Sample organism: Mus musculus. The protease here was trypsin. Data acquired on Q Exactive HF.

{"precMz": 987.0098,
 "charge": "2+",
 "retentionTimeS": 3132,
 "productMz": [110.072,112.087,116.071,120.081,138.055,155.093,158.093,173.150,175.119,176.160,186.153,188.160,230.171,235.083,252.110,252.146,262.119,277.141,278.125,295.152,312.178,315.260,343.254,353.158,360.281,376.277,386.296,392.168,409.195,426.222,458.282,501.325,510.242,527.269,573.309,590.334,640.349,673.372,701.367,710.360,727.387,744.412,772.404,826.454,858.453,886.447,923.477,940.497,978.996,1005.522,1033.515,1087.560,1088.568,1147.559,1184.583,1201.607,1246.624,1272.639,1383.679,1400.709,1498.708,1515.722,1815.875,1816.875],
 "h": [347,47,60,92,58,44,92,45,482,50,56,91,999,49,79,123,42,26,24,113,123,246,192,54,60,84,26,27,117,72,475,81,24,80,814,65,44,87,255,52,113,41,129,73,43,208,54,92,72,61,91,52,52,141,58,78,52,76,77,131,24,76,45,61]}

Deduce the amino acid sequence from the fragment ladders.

The 2+ precursor at m/z 987.0098 corresponds to a neutral mass of 1972.005 Da.

Starting from water plus a proton (19.018), the y series reads from the C-terminus:
y1 175.119: +156.101 = R
y2 312.178: +137.059 = H
y3 426.222: +114.044 = N
y4 527.269: +101.047 = T
y5 640.349: +113.080 = L/I
y6 727.387: +87.038 = S
y7 826.454: +99.067 = V
y8 940.497: +114.043 = N
y9 1087.560: +147.063 = F
y10 1201.607: +114.047 = N
y11 1272.639: +71.032 = A
y12 1400.709: +128.070 = Q
y13 1515.722: +115.013 = D
Mass difference, last y ion to MH+: 457.29 = possibly D + L/I, or E + V, after taking off the terminal +229.16 (order not shown)

b ladder from the N-terminus, baseline proton = 1.007:
b1 343.254: +342.247 = L/I with the terminal +229.16
b2 458.282: +115.028 = D
b3 573.309: +115.027 = D
b4 701.367: +128.058 = Q
b5 772.404: +71.037 = A
b6 886.447: +114.043 = N
b7 1033.515: +147.068 = F
b8 1147.559: +114.044 = N
b9 1246.624: +99.065 = V

The matched sequence, (tmt)-LDDQANFNVSLTNHR, has a theoretical mass of 1971.997 Da. The ladders do not distinguish L from I.

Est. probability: 99%
Identified fragments:
- 175.12: y1 +R
- 312.18: y2 +H
- 426.22: y3 +N
- 527.27: y4 +T
- 640.35: y5 +L
- 727.39: y6 +S
- 826.45: y7 +V
- 940.50: y8 +N
- 1087.56: y9 +F
- 1201.61: y10 +N
- 1272.64: y11 +A
- 1400.71: y12 +Q
- 1515.72: y13 +D
- 343.25: b1 +(tmt)-L
- 458.28: b2 +D
- 573.31: b3 +D
- 701.37: b4 +Q
- 772.40: b5 +A
- 886.45: b6 +N
- 1033.52: b7 +F
- 1147.56: b8 +N
- 1246.62: b9 +V
- 158.09: y1-NH3
- 295.15: y2-NH3
- 409.20: y3-NH3
- 510.24: y4-NH3
- 710.36: y6-NH3
- 923.48: y8-NH3
- 1184.58: y10-NH3
- 1383.68: y12-NH3
- 1498.71: y13-NH3
- 315.26: a1
- 673.37: a4
- 744.41: a5
- 858.45: a6
- 1005.52: a7
- 252.11: internal-NH
- 262.12: internal-NF
- 353.16: internal-TNH
- 110.07: imm(H)
- 112.09: imm(R-NH3)
- 120.08: imm(F)
- 230.17: whole tag
- 1088.57: y9 M+1